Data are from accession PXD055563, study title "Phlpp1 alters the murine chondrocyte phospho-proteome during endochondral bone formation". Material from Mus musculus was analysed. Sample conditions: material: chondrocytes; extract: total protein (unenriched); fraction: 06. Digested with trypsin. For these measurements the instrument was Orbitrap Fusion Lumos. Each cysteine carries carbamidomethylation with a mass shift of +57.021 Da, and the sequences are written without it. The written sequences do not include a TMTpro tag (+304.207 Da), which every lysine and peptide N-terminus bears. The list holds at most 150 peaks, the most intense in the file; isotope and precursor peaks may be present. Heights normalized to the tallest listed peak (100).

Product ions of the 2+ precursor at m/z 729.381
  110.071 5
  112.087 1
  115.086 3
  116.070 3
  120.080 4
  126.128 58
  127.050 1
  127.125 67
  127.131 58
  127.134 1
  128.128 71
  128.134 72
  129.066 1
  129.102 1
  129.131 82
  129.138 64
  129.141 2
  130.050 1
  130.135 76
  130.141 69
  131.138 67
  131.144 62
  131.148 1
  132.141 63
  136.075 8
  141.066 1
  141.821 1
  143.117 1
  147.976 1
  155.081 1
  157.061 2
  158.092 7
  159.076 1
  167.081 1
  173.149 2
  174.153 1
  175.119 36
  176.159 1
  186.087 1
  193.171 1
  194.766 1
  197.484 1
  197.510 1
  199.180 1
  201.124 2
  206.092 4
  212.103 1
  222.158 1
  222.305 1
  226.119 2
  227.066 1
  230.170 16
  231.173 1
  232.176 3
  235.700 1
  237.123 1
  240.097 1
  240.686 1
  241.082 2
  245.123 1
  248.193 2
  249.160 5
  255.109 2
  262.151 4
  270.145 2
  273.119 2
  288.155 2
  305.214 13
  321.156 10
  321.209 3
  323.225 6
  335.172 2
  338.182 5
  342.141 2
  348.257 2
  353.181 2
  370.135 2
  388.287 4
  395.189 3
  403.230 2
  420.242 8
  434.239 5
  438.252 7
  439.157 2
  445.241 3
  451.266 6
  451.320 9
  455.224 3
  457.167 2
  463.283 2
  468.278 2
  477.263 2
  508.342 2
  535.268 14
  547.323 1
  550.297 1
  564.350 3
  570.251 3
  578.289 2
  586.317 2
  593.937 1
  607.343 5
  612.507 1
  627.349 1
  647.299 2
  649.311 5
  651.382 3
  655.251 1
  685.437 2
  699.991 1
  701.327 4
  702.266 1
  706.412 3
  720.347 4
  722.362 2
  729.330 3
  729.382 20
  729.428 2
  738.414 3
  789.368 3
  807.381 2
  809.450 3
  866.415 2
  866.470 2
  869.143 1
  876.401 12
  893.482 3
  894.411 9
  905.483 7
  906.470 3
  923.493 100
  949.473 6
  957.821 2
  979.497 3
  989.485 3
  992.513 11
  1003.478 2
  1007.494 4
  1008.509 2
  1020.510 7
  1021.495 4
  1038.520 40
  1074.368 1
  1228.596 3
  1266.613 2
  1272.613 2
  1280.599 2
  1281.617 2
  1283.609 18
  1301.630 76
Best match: DN[Deamidated]GGASSILYR [0.99]
Modified residues: deamidation on N2 | Theoretical neutral mass: 1456.7483 Da | Intensity explained: 79% | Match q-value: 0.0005 | Species: Mus musculus | Observed mass: 1456.747 Da | Order not fixed by the main ion series: none
Peak labels:
112.09	imm(R-NH3)
126.13	tag reporter
127.13	tag reporter
127.13	tag reporter
127.13	tag reporter
128.13	tag reporter
128.13	tag reporter
129.07	int. GA
129.13	tag reporter
129.14	tag reporter
129.14	tag reporter
130.14	tag reporter
130.14	tag reporter
131.14	tag reporter
131.14	tag reporter
131.15	tag reporter
132.14	tag reporter
136.08	imm(Y)
141.07	int. AS-H2O
158.09	y1-NH3
159.08	int. AS
175.12	y1
186.09	int. GGA
201.12	int. SI
270.15	int. SSI-H2O
273.12	int. GGAS
288.16	int. SSI
305.21	tag ion
321.16	y2-NH3
338.18	y2
420.24	b1
434.24	y3-NH3
451.27	y3
535.27	b2
547.32	y4-NH3
564.35	y4
649.31	b4
651.38	y5
720.35	b5
729.38	precursor 2+
738.41	y6
789.37	b6-H2O
807.38	b6
809.45	y7
866.42	a7
866.47	y8
876.40	b7-H2O
894.41	b7
905.48	y9-H2O
906.47	y9-NH3
923.49	y9
979.50	a8
989.49	b8-H2O
1007.49	b8
1020.51	y10-H2O
1021.50	y10-NH3
1038.52	y10
1266.61	b10-NH3